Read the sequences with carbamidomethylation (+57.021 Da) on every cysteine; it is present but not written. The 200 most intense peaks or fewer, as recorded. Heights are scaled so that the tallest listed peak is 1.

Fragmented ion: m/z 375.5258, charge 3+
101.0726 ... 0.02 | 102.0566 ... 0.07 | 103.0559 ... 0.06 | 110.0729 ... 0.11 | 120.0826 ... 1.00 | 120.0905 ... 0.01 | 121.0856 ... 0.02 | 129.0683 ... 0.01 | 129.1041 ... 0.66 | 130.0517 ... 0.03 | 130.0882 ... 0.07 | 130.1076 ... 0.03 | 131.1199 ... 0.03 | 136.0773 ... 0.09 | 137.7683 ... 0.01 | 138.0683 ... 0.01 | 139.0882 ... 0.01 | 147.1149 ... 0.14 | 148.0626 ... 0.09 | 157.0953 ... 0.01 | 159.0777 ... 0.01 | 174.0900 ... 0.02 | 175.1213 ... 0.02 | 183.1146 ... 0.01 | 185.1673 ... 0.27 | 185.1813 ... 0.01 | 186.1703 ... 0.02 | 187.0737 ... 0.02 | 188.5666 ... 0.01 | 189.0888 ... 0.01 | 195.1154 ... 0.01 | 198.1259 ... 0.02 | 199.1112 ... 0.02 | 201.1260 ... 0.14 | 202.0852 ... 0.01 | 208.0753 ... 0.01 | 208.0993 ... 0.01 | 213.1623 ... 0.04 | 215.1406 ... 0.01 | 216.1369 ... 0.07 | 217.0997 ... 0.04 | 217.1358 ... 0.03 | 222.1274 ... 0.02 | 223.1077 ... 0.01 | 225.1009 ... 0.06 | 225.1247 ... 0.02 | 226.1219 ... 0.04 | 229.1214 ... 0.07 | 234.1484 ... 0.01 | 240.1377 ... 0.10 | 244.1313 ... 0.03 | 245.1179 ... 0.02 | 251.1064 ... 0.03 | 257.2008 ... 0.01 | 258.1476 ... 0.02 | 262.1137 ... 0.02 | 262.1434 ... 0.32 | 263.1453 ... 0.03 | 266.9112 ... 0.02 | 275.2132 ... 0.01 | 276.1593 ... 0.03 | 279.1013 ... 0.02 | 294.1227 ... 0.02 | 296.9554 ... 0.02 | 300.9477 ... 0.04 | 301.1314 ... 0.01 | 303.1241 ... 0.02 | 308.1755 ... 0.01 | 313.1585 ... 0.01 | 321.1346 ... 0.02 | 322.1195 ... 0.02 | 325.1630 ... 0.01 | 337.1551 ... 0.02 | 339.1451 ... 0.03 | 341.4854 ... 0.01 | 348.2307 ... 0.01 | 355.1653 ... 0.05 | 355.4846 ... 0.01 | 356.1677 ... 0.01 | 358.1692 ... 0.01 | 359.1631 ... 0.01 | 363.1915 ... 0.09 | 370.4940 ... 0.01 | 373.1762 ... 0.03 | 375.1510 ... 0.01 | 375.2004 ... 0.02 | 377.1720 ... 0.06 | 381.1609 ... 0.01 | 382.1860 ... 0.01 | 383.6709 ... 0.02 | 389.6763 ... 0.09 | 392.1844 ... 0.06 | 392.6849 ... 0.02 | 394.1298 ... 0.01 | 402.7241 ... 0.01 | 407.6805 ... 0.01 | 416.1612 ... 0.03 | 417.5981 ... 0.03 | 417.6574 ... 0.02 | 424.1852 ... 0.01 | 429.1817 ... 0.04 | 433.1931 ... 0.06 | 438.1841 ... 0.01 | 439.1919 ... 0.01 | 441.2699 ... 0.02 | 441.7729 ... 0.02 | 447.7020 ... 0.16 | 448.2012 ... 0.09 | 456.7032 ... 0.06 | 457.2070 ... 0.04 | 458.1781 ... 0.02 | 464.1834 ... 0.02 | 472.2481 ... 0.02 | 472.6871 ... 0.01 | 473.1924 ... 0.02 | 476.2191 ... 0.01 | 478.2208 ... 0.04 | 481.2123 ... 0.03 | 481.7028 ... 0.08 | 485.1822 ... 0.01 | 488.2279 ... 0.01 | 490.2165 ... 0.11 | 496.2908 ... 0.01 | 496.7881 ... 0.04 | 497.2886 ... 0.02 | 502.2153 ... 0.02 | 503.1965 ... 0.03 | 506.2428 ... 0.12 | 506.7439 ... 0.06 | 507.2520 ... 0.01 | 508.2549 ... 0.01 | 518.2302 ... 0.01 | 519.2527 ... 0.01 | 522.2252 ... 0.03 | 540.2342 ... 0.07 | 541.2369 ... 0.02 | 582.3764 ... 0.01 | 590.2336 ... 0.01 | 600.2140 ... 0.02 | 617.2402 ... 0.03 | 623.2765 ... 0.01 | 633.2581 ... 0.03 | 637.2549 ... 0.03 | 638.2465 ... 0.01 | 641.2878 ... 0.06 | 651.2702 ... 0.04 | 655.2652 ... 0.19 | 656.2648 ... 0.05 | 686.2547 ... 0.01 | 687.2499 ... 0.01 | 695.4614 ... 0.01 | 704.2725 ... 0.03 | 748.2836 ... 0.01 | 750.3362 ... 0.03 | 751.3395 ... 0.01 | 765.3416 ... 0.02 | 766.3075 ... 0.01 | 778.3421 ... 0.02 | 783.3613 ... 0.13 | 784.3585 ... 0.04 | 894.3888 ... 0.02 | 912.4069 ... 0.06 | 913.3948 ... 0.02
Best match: LVEKDYDDK
Reliability: 99%
Mods: none; Theoretical neutral mass: 1123.5397 Da; Cleavages seen: 8 of 8; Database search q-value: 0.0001; Protein match: Extracellular electron transfer flavoprotein PplA (pplA, A0AAW9K6Z1); Position in protein: 71-79; Neutral mass: 1123.556 Da
Ions assigned: E immonium = 102.06; y1-H2O = 129.10; y1-NH3 = 130.09; y1-H2O isotope = 130.11; Y immonium = 136.08; y1 = 147.11; a2 = 185.17; a2 isotope = 186.17; y3(2+) = 189.09; b2 = 213.16; y2-H2O = 244.13; y2-NH3 = 245.12; y2 = 262.14; y2 isotope = 263.15; int EKD-H2O = 355.17; int EKD-H2O isotope = 356.17; y3-H2O = 359.16; int EKD = 373.18; y3 = 377.17; y6-NH3(2+) = 383.67; y6(2+) = 392.18; y6(2+) isotope = 392.68; int DYD = 394.13; y7-H2O(2+) = 447.70; y7-H2O(2+) isotope = 448.20; y7(2+) = 456.70; y7(2+) isotope = 457.21; int VEKD = 472.25; b8-NH3(2+) = 481.21; y8(2+) = 506.24; y8(2+) isotope = 506.74; y4-H2O = 522.23; y4 = 540.23; y4 isotope = 541.24; y5-H2O = 637.25; y5 = 655.27; y5 isotope = 656.26; y6 = 783.36; y6 isotope = 784.36; y7-H2O = 894.39; y7 = 912.41

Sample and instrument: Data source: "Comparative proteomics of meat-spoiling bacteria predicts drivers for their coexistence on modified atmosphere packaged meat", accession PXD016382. Recorded for this sample: material: bacterial cells; medium: meat simulation medium; time: exponential growth phase. Enzyme used for proteolysis: trypsin. Fragmentation was carried out by HCD, with Q Exactive HF-X as the instrument.